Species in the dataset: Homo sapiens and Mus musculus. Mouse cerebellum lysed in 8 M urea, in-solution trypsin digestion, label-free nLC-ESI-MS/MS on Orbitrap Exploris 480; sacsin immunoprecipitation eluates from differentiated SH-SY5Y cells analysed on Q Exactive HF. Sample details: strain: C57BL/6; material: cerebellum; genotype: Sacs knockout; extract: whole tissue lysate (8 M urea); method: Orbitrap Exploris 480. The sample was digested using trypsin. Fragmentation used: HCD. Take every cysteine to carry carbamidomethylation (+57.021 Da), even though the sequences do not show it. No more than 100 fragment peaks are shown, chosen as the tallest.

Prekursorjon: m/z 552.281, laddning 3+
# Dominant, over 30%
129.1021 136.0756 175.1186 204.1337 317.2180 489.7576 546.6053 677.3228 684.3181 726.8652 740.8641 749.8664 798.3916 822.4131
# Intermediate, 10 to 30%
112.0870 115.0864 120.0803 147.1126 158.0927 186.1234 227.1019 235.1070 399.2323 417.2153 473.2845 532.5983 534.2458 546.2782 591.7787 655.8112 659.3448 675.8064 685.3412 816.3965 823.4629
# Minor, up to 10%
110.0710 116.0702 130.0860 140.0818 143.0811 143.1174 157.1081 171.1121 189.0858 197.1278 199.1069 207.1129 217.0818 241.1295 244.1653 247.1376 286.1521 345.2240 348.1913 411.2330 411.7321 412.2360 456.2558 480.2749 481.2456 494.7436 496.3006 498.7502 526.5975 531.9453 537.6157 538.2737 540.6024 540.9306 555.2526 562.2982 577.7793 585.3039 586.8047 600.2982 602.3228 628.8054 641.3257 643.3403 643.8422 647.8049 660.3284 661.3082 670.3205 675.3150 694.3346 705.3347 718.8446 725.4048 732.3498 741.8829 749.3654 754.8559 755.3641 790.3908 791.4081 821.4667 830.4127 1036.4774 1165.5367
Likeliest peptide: RELYDRYGEQGLR
Confidence: 99%
PTMs: none
Molecular formula: C71H111N23O23
Bonds covered: 12 of 12
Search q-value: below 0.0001
Stretches of unproven order: none
Peak labels: imm(R-17) = 112.0870, imm(Y) = 136.0756, int. GL-28 = 143.1174, y1-18 = 157.1081, y1-17 = 158.0927, int. GL = 171.1121, y1 = 175.1186, b2 = 286.1521, y3 = 345.2240, b3 = 399.2323, b6^2+ = 417.2153, y4-17 = 456.2558, y4 = 473.2845, y8-17^2+ = 481.2456, y8^2+ = 489.7576, b7^2+ = 498.7502, y9-18^2+ = 538.2737, precursor-18^3+ = 546.2782, precursor-17^3+ = 546.6053, b4 = 562.2982, y5-17 = 585.3039, b9^2+ = 591.7787, y5 = 602.3228, y10^2+ = 628.8054, y6-18 = 641.3257, b10^2+ = 655.8112, y6 = 659.3448, b11-18^2+ = 675.3150, b11-17^2+ = 675.8064, b5 = 677.3228, b11^2+ = 684.3181, y11^2+ = 685.3412, b12-17^2+ = 732.3498, b12^2+ = 740.8641, y12^2+ = 749.8664, b6-17 = 816.3965, y7 = 822.4131, b8-17 = 1036.4774, b9-17 = 1165.5367